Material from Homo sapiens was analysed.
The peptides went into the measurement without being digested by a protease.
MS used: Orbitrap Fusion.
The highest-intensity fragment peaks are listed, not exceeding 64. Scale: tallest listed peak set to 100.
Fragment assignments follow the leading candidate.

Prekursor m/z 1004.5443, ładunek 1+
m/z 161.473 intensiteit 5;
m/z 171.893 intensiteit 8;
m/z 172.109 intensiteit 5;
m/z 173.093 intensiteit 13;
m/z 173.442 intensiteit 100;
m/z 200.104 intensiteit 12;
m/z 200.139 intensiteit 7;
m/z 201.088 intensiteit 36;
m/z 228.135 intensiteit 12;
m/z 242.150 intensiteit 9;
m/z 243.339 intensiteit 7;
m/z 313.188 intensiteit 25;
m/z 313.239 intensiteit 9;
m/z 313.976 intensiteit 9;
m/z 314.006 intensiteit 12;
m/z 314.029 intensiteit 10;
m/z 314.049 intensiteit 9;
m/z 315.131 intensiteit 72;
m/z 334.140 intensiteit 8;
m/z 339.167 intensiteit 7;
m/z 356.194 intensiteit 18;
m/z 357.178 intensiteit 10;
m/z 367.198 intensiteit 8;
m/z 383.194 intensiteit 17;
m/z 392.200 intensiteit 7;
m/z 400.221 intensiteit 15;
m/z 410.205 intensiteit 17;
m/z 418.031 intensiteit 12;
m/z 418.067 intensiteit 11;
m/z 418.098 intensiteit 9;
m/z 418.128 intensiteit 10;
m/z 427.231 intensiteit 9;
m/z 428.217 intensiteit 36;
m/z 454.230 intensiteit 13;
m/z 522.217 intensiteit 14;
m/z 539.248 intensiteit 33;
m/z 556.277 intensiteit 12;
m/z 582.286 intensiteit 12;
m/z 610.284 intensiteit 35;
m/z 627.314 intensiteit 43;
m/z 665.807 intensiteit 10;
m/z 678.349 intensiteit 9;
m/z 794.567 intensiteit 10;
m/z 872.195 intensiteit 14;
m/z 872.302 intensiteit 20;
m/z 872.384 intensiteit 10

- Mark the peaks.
  201.088 b2, 315.131 b3, 428.217 b4, 556.277 b5, 627.314 b6, 410.205 b4-H2O, 539.248 b5-NH3, 610.284 b6-NH3, 173.093 a2, 400.221 a4, 313.188 int(LQA), 339.167 int(ENL-H2O), 356.194 int(NLQ), 357.178 int(ENL), 427.231 int(NLQA)

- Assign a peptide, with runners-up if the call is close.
  * AENLQALFV (0.99)

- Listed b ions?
  b2, b3, b4, b5 and b6.